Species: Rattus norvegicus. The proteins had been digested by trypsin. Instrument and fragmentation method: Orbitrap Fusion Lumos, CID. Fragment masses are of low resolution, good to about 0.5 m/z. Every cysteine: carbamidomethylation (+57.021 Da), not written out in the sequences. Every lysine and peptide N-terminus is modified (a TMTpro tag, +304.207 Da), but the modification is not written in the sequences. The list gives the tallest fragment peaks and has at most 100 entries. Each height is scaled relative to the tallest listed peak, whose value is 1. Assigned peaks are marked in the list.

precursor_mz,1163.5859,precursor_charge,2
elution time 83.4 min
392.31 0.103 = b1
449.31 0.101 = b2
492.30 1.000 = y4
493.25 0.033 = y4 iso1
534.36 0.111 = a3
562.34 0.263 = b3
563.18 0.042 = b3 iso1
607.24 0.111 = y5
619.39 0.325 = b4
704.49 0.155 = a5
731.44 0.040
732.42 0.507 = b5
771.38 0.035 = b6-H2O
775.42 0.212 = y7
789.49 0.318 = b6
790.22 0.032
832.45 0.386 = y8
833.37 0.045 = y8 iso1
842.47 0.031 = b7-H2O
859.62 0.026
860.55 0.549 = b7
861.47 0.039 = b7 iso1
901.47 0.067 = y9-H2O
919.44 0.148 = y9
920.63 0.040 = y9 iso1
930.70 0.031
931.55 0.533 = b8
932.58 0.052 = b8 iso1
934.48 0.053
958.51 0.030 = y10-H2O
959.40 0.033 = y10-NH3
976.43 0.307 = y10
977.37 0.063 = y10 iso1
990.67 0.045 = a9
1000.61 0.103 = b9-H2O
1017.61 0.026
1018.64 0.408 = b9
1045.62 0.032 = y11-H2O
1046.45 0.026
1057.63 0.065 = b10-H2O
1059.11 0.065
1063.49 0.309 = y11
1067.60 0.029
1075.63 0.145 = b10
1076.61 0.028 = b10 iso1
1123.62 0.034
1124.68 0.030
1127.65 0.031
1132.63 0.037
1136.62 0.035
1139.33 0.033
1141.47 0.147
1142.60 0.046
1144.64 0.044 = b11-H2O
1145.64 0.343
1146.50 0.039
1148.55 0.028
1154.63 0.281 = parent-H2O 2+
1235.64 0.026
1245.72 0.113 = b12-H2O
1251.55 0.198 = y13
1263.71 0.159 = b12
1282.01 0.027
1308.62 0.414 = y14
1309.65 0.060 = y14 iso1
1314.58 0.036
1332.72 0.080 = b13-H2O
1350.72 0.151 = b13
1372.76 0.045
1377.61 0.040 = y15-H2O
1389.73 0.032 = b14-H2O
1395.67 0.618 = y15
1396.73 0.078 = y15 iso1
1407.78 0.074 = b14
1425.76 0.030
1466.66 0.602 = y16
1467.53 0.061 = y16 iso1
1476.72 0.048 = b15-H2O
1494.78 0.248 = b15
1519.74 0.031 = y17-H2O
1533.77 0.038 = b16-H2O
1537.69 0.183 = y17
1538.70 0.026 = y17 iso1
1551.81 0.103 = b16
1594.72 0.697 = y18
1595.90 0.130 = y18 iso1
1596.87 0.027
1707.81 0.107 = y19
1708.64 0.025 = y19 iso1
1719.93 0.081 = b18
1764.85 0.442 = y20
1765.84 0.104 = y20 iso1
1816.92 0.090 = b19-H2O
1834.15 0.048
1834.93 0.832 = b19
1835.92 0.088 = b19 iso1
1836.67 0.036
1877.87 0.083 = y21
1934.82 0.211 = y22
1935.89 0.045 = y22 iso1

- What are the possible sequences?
  SGLGLGAASGSTSGSGPADSVMR, probability 0.99

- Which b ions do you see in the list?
  b1, b2, b3, b4, b5, b6, b7, b8, b9, b10, b12, b13, b14, b15, b16, b18 and b19.

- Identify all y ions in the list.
  y4, y5, y7, y8, y9, y10, y11, y13, y14, y15, y16, y17, y18, y19, y20, y21 and y22.

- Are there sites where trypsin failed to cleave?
  The peptide contains none.